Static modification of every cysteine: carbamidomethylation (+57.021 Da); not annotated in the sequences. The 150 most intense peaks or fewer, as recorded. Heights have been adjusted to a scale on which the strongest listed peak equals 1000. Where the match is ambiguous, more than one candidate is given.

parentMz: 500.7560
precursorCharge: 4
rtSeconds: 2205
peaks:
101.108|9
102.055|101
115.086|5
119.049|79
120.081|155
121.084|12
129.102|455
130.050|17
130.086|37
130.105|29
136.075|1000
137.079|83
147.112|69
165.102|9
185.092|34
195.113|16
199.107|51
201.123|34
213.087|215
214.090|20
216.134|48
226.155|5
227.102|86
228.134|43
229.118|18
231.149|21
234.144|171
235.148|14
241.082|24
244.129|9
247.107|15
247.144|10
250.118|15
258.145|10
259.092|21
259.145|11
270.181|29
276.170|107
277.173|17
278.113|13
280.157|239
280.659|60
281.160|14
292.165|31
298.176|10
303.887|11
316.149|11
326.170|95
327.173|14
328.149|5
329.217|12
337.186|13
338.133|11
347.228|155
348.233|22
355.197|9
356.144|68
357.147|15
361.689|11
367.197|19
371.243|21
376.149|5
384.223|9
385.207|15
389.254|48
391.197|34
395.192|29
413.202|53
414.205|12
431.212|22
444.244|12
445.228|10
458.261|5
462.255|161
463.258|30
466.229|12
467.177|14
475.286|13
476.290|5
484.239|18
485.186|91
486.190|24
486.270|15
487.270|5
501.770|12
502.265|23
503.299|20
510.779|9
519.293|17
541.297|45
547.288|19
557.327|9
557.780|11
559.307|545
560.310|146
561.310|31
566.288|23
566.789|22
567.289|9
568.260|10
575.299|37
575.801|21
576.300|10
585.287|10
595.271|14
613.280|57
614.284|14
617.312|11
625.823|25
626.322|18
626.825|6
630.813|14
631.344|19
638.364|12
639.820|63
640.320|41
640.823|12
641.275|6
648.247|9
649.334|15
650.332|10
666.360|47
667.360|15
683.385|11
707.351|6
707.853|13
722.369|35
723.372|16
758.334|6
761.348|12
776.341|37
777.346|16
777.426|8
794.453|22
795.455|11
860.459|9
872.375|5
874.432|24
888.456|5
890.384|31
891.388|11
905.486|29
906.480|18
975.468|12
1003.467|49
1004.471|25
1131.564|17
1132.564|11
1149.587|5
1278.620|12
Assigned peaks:
101.108,imm. K
102.055,imm. E
120.081,imm. F
121.084,imm. F iso1
129.102,y1-H2O
130.086,y1-NH3
130.105,y1-H2O iso1
136.075,imm. Y
137.079,imm. Y iso1
147.112,y1
185.092,int(PD-CO)
199.107,int(PE-CO)
201.123,int(LS)
213.087,int(PD)
214.090,int(PD) iso1
216.134,y2-H2O
226.155,int(KP)
227.102,int(PE)
228.134,int(LN)
229.118,int(DL)
234.144,y2
235.148,y2 iso1
241.082,int(EE-H2O)
250.118,int(NY-CO)
259.092,int(EE)
259.145,b2-NH3
276.170,b2
277.173,b2 iso1
278.113,int(NY)
280.157,y5²⁺
280.659,y5²⁺ iso1
281.160,y5²⁺ iso2
292.165,int(YK)
316.149,int(DLS)
326.170,int(PDL)
327.173,int(PDL) iso1
329.217,y3-H2O
337.186,int(KPE-H2O)
338.133,int(PEE-H2O)
347.228,y3
348.233,y3 iso1
355.197,int(KPE)
356.144,int(PEE)
357.147,int(PEE) iso1
361.689,y6²⁺
371.243,b3-H2O
376.149,int(YPD)
389.254,b3
391.197,int(LNY)
413.202,int(PDLS)
414.205,int(PDLS) iso1
444.244,y4-H2O
445.228,y4-NH3
462.255,y4
463.258,y4 iso1
484.239,int(KPEE)
485.186,int(PEEE)
486.190,int(PEEE) iso1
486.270,b4-NH3
487.270,b4-NH3 iso1
503.299,b4
510.779,b8²⁺
519.293,int(KLNY)
541.297,y5-H2O
559.307,y5
560.310,y5 iso1
561.310,y5 iso2
575.299,b9²⁺
575.801,b9²⁺ iso1
576.300,b9²⁺ iso2
595.271,y10-NH3²⁺
630.813,b10-H2O²⁺
638.364,a5
639.820,b10²⁺
640.320,b10²⁺ iso1
640.823,b10²⁺ iso2
648.247,int(PEEEY)
649.334,b5-NH3
650.332,b5-NH3 iso1
666.360,b5
667.360,b5 iso1
722.369,y6
723.372,y6 iso1
777.426,b6-NH3
794.453,b6
795.455,b6 iso1
1149.587,b9
Ranked matches:
- FKLNYKPEEEYPDLSK (prob. 0.99)
Precursor error: +0.5 ppm; Explained intensity: 84%; Organism: Homo sapiens; Order not fixed by the main ion series: F1-K2, P7-E8

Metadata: The origin of the sample is Homo sapiens. The proteins were cleaved with trypsin. These are HCD spectra acquired on Q Exactive.